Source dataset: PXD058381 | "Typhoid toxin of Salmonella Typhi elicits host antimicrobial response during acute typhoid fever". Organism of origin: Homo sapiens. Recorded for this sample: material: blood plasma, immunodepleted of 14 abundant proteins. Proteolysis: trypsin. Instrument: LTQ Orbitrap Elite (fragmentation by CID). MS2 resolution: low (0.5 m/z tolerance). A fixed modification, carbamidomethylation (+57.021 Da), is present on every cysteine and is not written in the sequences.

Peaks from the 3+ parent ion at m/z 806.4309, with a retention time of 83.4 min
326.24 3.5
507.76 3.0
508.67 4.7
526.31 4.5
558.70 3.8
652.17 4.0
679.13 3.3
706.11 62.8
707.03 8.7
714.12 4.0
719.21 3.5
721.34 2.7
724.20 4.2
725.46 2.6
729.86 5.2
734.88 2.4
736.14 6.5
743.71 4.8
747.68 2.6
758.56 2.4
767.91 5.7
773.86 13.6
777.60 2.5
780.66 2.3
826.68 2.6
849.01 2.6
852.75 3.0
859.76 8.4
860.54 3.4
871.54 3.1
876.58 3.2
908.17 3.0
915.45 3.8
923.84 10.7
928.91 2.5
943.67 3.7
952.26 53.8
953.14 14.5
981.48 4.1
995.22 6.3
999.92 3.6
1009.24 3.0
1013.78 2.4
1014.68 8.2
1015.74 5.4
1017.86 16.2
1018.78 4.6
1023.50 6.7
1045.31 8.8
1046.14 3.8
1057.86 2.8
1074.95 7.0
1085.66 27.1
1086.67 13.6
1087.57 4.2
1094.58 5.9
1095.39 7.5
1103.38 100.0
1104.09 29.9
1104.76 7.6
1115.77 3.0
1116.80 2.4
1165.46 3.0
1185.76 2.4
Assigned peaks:
* 773.86 = y21^3+
* 859.76 = y15^2+
* 923.84 = y16^2+
* 952.26 = y17^2+
* 1014.68 = y9
* 1015.74 = y9 isotope
* 1017.86 = y18^2+
* 1103.38 = y20^2+
* 1115.77 = y10
* 1116.80 = y10 isotope
What it could be:
* VIGNMGQTMEQLTPELKSSILK [almost certain, 99%]
Monoisotopic mass: 2416.2706 Da
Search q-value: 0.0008
Taxon: Homo sapiens
Precursor neutral mass: 2416.271 Da
Order not shown by the fragments: G3-N4, T8-L12, P14-K22